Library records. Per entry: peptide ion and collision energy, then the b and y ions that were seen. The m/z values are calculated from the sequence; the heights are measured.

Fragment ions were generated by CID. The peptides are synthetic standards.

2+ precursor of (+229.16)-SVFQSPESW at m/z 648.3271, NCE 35
  778.430 (999) b5
  518.225 (769) y4
  691.398 (519) b4
  1091.557 (480) b8
  605.257 (430) y5
  1004.525 (360) b7
  292.129 (160) y2
  563.339 (160) b3
  733.315 (120) y6
  416.271 (110) b2
  205.097 (100) y1
  880.384 (90) y7
  317.202 (30) b1
  875.482 (20) b6
  979.452 (20) y8

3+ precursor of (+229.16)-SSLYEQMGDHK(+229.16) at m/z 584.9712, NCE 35
  376.276 (999) y1
  513.335 (879) y2
  680.382 (758) b4
  685.383 (758) y4
  809.424 (689) b5
  517.318 (655) b3
  257.171 (603) y2++
  937.483 (586) b6
  408.715 (500) y5++
  689.319 (448) b10++
  675.340 (362) y9++
  343.195 (293) y4++
  816.424 (293) y5
  1240.572 (276) b9
  628.362 (207) y3
  314.684 (138) y3++
  404.234 (138) b2
  472.745 (138) y6++
  537.266 (121) y7++
  1068.523 (121) b7
  1125.545 (86) b8
  317.202 (69) b1
  618.798 (69) y8++
  718.856 (69) y10++
  944.482 (17) y6
  1073.525 (17) y7

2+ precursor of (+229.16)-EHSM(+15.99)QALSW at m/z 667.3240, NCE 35
  465.221 (999) b6++
  565.279 (989) b8++
  521.763 (839) b7++
  429.702 (280) b5++
  1042.519 (180) b7
  929.435 (150) b6
  292.129 (110) y2
  858.398 (80) b5
  405.213 (70) y3
  496.272 (60) b2
  730.339 (60) b4
  205.097 (40) y1
  583.304 (40) b3
  604.309 (40) y5
  476.250 (30) y4
  838.376 (30) y7
  1129.551 (30) b8
  359.213 (20) b1
  365.673 (20) b4++
  751.344 (10) y6
  975.435 (10) y8

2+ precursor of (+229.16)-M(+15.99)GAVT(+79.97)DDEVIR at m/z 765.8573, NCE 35
  746.368 (999) y6
  516.314 (669) y4
  631.341 (629) y5
  604.333 (440) b4
  1356.596 (390) b10
  900.374 (380) b6
  387.271 (360) y3
  1015.401 (310) b7
  377.206 (290) b1
  1144.443 (230) b8
  577.758 (200) y10++
  513.729 (190) y8++
  1154.509 (180) y10
  434.227 (160) b2
  505.264 (160) b3
  464.195 (150) y7++
  1097.487 (110) y9
  927.382 (80) y7
  1243.511 (80) b9
  288.203 (70) y2
  316.174 (70) y5++
  549.247 (50) y9++
  785.347 (50) b5
  1026.450 (40) y8

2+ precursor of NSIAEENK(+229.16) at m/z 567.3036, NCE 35
  819.441 (999) y5
  490.319 (679) y2
  466.766 (659) y6++
  748.404 (539) y4
  619.361 (470) y3
  315.166 (430) b3
  376.276 (380) y1
  515.246 (250) b5
  644.289 (250) b6
  386.203 (200) b4
  510.282 (170) y7++
  758.332 (150) b7
  932.525 (90) y6
  410.224 (70) y5++
  202.082 (40) b2
  374.706 (40) y4++

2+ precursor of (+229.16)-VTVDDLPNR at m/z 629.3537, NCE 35
  499.299 (999) y4
  759.409 (919) b5
  644.382 (270) b4
  614.326 (180) y5
  872.493 (100) b6
  929.469 (80) y8
  329.239 (60) b1
  386.215 (50) y3
  430.286 (30) b2
  529.355 (30) b3
  729.353 (20) y6
  828.421 (20) y7
  1083.588 (20) b8

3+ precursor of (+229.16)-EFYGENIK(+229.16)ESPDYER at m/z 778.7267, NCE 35
  934.478 (999) b12++
  1080.531 (370) b14++
  467.225 (310) y3
  720.400 (250) b8++
  828.438 (200) b10++
  766.337 (190) y6
  740.386 (160) y10++
  988.484 (140) y14++
  679.305 (100) y5
  784.922 (100) b9++
  855.409 (100) b5
  914.949 (90) y13++
  359.213 (80) b1
  726.366 (80) b4
  969.452 (80) b6
  1082.536 (80) b7
  626.822 (70) y8++
  669.345 (70) b3
  895.379 (60) y7
  506.281 (50) b2
  683.364 (50) y9++
  833.418 (50) y12++
  1016.009 (40) b13++
  1252.637 (30) y8
  582.252 (20) y4
  304.162 (10) y2
  876.964 (10) b11++

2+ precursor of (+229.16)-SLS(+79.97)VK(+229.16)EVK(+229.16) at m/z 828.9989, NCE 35
  376.276 (999) y1
  641.365 (819) b7++
  1060.713 (440) y5
  475.344 (360) y2
  961.645 (350) y4
  604.387 (300) y3
  1281.722 (260) b7
  430.286 (200) b2
  530.860 (190) y5++
  1182.654 (190) b6
  614.359 (100) y6++
  670.901 (100) y7++
  1053.611 (90) b5
  696.353 (80) b4
  1227.711 (80) y6
  317.202 (60) b1
  481.326 (50) y4++
  527.309 (50) b5++
  591.830 (40) b6++
  597.285 (40) b3
  1340.796 (20) y7

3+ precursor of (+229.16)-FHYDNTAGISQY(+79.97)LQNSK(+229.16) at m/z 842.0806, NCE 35
  809.906 (999) y12++
  568.272 (729) b8++
  974.446 (719) b14++
  577.351 (659) y3
  853.874 (500) b12++
  705.409 (480) y4
  910.416 (480) b13++
  818.493 (390) y5
  1248.621 (380) b9
  638.810 (370) y8++
  1031.467 (370) b15++
  376.276 (330) y1
  463.308 (310) y2
  1061.523 (300) y6
  723.863 (270) y10++
  1276.614 (260) y8
  1078.516 (230) b7
  732.359 (210) b11++
  624.814 (190) b9++
  668.330 (180) b10++
  792.388 (160) b4
  531.265 (150) y6++
  677.361 (150) b3
  377.239 (120) b1
  595.294 (120) y7++
  1007.478 (110) b6
  539.761 (100) b7++
  759.382 (100) y11++
  906.431 (90) b5
  1135.537 (90) b8
  514.298 (80) b2
  504.243 (70) b6++
  695.352 (70) y9++
  1074.983 (60) b16++
  453.719 (50) b5++
  1335.653 (50) b10
  1189.582 (40) y7
  396.698 (30) b4++
  866.927 (30) y13++
  1005.972 (30) y15++
  1446.719 (30) y10
  924.441 (20) y14++
  1389.698 (20) y9

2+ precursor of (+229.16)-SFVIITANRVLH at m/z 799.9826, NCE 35
  722.448 (999) b11++
  563.339 (559) b3
  676.423 (500) b4
  923.542 (420) y8
  1036.626 (390) y9
  616.372 (360) b9++
  665.906 (350) b10++
  1443.889 (290) b11
  464.271 (260) b2
  810.458 (220) y7
  1135.695 (200) y10
  789.507 (190) b5
  709.410 (170) y6
  890.555 (130) b6
  1282.763 (110) y11
  317.202 (90) b1
  638.373 (80) y5
  1330.804 (70) b10
  1075.635 (50) b8
  961.592 (40) b7
  524.330 (30) y4
  641.885 (30) y11++
  1231.736 (30) b9
  269.161 (10) y2
  368.229 (10) y3
  568.351 (10) y10++

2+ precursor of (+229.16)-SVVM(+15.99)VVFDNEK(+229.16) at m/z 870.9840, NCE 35
  619.361 (999) y3
  980.525 (500) y6
  1122.607 (490) b8
  881.457 (450) y5
  515.339 (350) b3
  376.276 (290) y1
  416.271 (280) b2
  1079.593 (260) y7
  734.388 (250) y4
  761.443 (250) b5
  662.374 (200) b4
  317.202 (130) b1
  860.511 (120) b6
  1226.629 (120) y8
  1007.580 (110) b7
  1325.697 (110) y9
  1365.692 (100) b10
  505.318 (80) y2
  663.352 (50) y9++
  1236.650 (40) b9
  1424.766 (40) y10